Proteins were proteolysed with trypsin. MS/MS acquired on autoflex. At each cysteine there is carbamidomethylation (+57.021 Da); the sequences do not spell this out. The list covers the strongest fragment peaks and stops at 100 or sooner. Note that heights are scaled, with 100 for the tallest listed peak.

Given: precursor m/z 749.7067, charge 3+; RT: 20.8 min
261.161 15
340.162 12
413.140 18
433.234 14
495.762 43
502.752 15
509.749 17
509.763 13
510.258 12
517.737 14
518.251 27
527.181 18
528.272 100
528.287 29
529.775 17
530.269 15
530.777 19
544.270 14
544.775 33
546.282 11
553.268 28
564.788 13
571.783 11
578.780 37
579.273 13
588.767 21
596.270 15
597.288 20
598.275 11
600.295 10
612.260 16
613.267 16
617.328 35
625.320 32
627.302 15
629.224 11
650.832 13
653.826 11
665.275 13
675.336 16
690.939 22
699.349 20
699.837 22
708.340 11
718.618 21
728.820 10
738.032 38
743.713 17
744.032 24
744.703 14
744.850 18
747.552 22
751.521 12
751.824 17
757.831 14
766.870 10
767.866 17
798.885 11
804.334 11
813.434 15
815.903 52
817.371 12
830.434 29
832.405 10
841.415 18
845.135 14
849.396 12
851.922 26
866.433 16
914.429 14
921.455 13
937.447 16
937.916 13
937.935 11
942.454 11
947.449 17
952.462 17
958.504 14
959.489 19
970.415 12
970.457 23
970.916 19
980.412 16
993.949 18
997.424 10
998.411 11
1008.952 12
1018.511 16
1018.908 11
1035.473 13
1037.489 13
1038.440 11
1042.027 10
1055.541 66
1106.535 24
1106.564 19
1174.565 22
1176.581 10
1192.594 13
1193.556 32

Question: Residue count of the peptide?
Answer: 21 residues in total.

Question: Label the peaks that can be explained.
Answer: 546.282 is y5; 617.328 is y6; 830.434 is y8; 958.504 is y9; 1055.541 is y10; 528.272 is y10^2; 571.783 is y11^2; 650.832 is y13^2; 699.349 is y14^2; 937.447 is y18^2; 261.161 is b2; 1018.511 is b9; 509.763 is b9^2; 553.268 is b10^2; 1192.594 is b11; 815.903 is b15^2; 600.295 is y6-NH3; 1042.027 is y20-NH3^2; 832.405 is b7-H2O; 544.270 is b10-H2O^2; 1174.565 is b11-H2O; 743.713 is precursor-H2O^3; 744.032 is precursor-NH3^3; 340.162 is internal-PQN

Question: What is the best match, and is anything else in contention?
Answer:
  FILHHSDPASSPQNVANSPTK, probability 99%

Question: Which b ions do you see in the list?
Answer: b2, b9, b10, b11 and b15.